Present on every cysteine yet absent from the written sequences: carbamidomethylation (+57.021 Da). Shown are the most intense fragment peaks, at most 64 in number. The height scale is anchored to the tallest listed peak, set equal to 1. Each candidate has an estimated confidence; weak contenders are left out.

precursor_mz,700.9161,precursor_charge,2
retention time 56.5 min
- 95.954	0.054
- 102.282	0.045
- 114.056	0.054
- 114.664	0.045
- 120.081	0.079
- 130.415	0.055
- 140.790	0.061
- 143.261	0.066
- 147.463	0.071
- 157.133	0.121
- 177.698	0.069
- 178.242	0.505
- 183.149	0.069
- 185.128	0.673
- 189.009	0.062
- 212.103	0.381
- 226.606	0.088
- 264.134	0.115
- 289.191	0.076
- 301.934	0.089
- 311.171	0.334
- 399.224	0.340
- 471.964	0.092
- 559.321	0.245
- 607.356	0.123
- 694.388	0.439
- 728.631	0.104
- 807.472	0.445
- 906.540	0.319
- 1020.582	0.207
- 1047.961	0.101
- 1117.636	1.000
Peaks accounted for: 1117.636 = y10, 185.128 = b2, 807.472 = y7, 694.388 = y6, 212.103 = internal PN, 311.171 = internal VPN, 906.540 = y8, 559.321 = y10 2+, 1020.582 = y9, 607.356 = y5, 157.133 = a2, 120.081 = imm. F
Plausible peptides:
1. IAVPNVLSFLATR (secure, 99%)
Mods: none; Molecular formula: C65H109N17O17; Share of listed intensity explained: 67%; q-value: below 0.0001; Observed mass: 1399.818 Da; Residues the ladder does not order: I1-A2, F9-R13

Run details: The sample derives from Prevotella intermedia ATCC 25611 = DSM 20706. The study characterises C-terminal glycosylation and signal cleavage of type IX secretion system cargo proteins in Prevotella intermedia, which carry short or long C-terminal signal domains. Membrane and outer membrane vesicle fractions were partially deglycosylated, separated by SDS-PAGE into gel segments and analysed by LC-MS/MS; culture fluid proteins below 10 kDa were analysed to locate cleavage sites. Recorded for this sample: strain: ATCC 25611; medium: brain-heart infusion and tryptic soy broth with hemin, vitamin K and cysteine; time: 24 h growth. Protease for the digest: trypsin. For these measurements the instrument was Orbitrap Fusion Lumos.